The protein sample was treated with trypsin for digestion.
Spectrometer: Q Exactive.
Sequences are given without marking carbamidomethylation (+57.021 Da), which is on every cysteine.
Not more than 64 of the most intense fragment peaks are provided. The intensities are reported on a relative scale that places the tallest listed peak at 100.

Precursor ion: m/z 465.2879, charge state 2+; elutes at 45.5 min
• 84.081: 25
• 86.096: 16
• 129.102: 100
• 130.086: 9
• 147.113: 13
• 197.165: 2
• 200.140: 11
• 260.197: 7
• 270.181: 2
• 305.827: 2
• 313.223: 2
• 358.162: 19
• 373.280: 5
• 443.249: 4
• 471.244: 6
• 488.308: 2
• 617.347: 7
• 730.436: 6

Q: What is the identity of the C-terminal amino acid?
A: K (lysine).

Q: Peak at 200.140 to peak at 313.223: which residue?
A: With a residue mass of 113.084, leucine or isoleucine (L/I) matches the gap of 113.083.

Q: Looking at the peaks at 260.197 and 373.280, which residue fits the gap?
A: The gap comes to 113.083. The residue that fits is leucine or isoleucine (L/I), residue mass 113.084.

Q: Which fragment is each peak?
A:
Imm-K-NH3 84.081
Imm-L/I 86.096
y1-H2O 129.102
y1-NH3 130.086
y1 147.113
b2 200.140
y2 260.197
b3 313.223
int(IED) 358.162
y3 373.280
int(IEDL) 471.244
y4 488.308
y5 617.347
y6 730.436

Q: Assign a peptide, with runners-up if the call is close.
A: AKIEDLLK (confidence 0.99)

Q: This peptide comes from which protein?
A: Acetyl-CoA carboxylase ACC1 (TGVEG_221320, B9QH60), residues 2540 to 2547 (not unique: other genes encoding it, 1).

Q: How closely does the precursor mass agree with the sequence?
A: From the calculated m/z, 465.2869, an error of +2.1 ppm follows.

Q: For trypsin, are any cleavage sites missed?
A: 1 skipped, after K2.